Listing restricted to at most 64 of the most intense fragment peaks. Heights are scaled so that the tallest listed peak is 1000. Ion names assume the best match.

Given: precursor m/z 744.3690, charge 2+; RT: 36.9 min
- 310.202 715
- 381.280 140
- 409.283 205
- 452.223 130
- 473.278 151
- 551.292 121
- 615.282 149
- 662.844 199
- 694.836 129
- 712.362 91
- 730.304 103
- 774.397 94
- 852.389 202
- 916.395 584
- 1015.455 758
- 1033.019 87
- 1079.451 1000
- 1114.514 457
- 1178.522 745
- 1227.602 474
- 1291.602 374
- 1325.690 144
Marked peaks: 452.223 [y4], 615.282 [y5], 730.304 [y6], 916.395 [y7], 1079.451 [y8], 1178.522 [y9], 1291.602 [y10], 694.836 [y11++], 409.283 [b4], 852.389 [y7-CH4SO], 1015.455 [y8-CH4SO], 1227.602 [y10-CH4SO], 473.278 [internal PLVY]
Peptide call: VPLVYWDYSAM(+15.99)K (0.99)
Chemical formula: C71H102N14O19S
Calculated monoisotopic mass: 1486.7166 Da
Bonds covered: 8 of 11
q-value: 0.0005

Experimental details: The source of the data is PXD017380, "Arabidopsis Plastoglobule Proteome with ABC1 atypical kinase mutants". Taxon: Arabidopsis thaliana. Sample conditions: strain: Col-0; time: 2.5 weeks growth; medium: soil, 16 hour photoperiod. Protein cleavage by trypsin. Run on Q Exactive.